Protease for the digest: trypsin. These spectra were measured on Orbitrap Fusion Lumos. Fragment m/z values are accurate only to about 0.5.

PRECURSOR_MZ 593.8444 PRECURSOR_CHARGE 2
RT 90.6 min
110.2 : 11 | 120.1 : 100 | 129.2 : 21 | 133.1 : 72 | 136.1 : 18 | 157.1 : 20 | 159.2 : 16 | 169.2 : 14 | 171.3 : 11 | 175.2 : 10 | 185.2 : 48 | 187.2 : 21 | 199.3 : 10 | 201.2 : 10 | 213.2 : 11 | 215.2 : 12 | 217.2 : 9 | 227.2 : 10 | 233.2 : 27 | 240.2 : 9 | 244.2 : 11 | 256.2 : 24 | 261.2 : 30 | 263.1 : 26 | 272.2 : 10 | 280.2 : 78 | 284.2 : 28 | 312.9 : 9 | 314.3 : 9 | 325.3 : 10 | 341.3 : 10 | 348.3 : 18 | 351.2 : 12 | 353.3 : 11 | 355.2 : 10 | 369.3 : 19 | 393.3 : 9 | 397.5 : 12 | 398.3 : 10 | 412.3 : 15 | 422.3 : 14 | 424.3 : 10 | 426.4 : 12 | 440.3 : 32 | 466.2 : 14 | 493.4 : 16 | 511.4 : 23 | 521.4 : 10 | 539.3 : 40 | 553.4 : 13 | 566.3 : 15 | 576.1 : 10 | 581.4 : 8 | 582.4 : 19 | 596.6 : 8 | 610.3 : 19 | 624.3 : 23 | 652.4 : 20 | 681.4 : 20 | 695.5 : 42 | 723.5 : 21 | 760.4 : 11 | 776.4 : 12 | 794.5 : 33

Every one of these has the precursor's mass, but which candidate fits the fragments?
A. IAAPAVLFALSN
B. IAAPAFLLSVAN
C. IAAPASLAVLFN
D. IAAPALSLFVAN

(C)
The b and y ion matches total 5 for A, 5 for B, 11 for C and 6 for D.

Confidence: 0.99
Annotation: immonium F at 120.1, y2 at 280.2, y1 at 133.1, b2 at 185.2, b8 at 695.5, b9 at 794.5, y2-NH3 at 263.1, b3 at 256.2, b6 at 511.4, b7 at 624.3, a2 at 157.1, b6-H2O at 493.4, b4 at 353.3, a4 at 325.3, b5 at 424.3, y3 at 393.3